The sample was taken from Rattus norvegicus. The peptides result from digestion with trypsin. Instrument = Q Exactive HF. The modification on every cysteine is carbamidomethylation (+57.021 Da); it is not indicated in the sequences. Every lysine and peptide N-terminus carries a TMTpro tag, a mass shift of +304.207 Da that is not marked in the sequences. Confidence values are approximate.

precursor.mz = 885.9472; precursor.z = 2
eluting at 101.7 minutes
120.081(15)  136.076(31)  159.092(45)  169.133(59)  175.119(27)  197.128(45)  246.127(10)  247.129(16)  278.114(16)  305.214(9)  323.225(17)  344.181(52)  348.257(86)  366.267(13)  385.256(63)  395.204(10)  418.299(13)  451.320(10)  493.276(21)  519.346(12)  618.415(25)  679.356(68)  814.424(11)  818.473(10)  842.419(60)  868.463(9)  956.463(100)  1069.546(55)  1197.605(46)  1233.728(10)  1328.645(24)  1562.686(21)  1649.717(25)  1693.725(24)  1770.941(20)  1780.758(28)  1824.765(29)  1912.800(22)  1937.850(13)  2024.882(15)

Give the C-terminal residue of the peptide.
E (glutamate).

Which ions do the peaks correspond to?
y2 (247.129), y3 (344.181), b2 (493.276), b3 (679.356), b4 (842.419), b5 (956.463), b6 (1069.546), b7 (1197.605), b8 (1328.645), a4 (814.424), internal VP-CO (169.133), internal VP (197.128), internal YN (278.114), immonium Y (136.076), immonium W (159.092), cleaved tag (305.214)

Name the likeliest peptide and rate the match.
GMWYNLQMVPVE
Match confidence: almost certain, 99%

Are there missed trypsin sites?
None.

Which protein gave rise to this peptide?
Lysosomal alpha-glucosidase (Gaa, Q6P7A9), residues 770 to 781.